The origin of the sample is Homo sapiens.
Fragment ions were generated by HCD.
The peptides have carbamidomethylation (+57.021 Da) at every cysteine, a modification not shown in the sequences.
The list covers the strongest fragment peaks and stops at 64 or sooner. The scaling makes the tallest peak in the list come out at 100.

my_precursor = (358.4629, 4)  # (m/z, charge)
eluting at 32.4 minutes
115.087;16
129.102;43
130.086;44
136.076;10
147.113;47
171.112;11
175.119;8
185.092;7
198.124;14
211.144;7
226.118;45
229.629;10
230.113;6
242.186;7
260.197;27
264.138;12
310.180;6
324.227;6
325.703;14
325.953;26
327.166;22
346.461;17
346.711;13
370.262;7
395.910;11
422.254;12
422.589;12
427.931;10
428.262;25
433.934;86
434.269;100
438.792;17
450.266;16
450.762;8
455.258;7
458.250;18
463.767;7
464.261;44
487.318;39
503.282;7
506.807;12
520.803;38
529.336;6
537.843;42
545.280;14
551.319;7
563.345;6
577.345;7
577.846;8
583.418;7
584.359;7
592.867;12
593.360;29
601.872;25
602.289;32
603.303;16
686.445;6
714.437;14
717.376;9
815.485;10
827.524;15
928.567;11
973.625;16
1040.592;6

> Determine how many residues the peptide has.
Residues: 12.

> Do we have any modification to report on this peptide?
No, none.

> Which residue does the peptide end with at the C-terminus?
It is lysine (K).

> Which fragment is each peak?
434.269 y(11)^3+i, 433.934 y(11)^3, 147.113 y(1), 130.086 y(1)-NH3, 129.102 y(1)-H2O, 537.843 y(9)^2, 487.318 y(8)^2, 593.360 y(10)-NH3^2, 260.197 y(2), 601.872 y(10)^2, 327.166 int. PQT, 438.792 y(7)^2, 973.625 y(8), 714.437 int. PHRPLI, 325.703 y(11)^4, 592.867 y(10)-H2O^2, 717.376 int. PQTPHR, 242.186 y(2)-H2O, 583.418 y(5), 370.262 y(6)^2, 324.227 int. PLI

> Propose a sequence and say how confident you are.
MPQTPHRPLILK (99%)